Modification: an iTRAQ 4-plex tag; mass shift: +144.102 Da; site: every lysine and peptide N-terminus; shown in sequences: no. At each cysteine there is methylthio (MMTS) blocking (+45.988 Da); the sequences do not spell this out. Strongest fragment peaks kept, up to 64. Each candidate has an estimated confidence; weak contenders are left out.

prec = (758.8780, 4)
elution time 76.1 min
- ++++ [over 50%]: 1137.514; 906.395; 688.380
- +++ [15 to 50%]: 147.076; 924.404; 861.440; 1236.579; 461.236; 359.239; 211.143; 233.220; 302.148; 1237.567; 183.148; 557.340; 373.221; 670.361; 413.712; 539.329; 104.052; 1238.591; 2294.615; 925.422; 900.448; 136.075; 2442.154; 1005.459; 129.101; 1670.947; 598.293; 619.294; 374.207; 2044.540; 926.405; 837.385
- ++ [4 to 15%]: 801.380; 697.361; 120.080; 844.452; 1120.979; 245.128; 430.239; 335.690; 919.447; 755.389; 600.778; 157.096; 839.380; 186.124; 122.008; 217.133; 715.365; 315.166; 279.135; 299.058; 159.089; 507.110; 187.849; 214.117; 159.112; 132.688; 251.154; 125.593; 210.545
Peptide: TLPTMCSVNVPLYSSTTSVPFGVGTGVGA
Chance of being right: 90%
Also possible: none
Mods: only the fixed ones
Molecular formula: C130[13C]3H214N31[15N]O42S3
Error: +0.1 ppm
Matched intensity: 60%
Cleavages seen: 10 of 28
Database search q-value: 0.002
Neutral mass: 3031.483 Da
Peptide ends: one end was not made by the enzyme
Interpreted peaks: y2 +GA = 147.076; y6 = 461.236; y10 = 861.440; b2 +TL = 359.239; b4 +PT = 557.340; b5 +M = 688.380; b6 +C = 837.385; b7 +S = 924.404; b9 +VN = 1137.514; b10 +V = 1236.579; b4-H2O = 539.329; b5-H2O = 670.361; b7-H2O = 906.395; b8-H2O = 1005.459; GV-CO internal = 129.101; GV internal = 157.096; LP-CO internal = 183.148; VN-CO internal = 186.124; LP internal = 211.143; VN internal = 214.117; PF-CO internal = 217.133; PF internal = 245.128; PFG internal = 302.148; GVGT internal = 315.166; PLY internal = 374.207; immonium M = 104.052; immonium F = 120.080; immonium Y = 136.075

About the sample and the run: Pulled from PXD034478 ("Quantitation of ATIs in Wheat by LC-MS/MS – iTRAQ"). The study covers Triticum aestivum and Triticum turgidum subsp. durum. Amylase/trypsin inhibitors (ATIs) were silenced in common wheat (Bobwhite, by RNAi) and durum wheat (Svevo, by CRISPR-Cas9 editing), and controls and silenced lines were compared by several LC-MS/MS quantitation approaches. In this iTRAQ dataset each durum or common wheat repetition combined the control cultivar (two channels) and one silenced line (two channels) in a 4-plex, fractionated into 12 high-pH fractions. Experimental condition: material: wholemeal flour (grain); extract: total extractable protein (50% 1-propanol, Tris-HCl, DTT), tryptic peptides; itraq mix: control cultivar (114, 116) and ATI-silenced line (115, 117). The digest was prepared with trypsin. The instrument used was Q Exactive HF.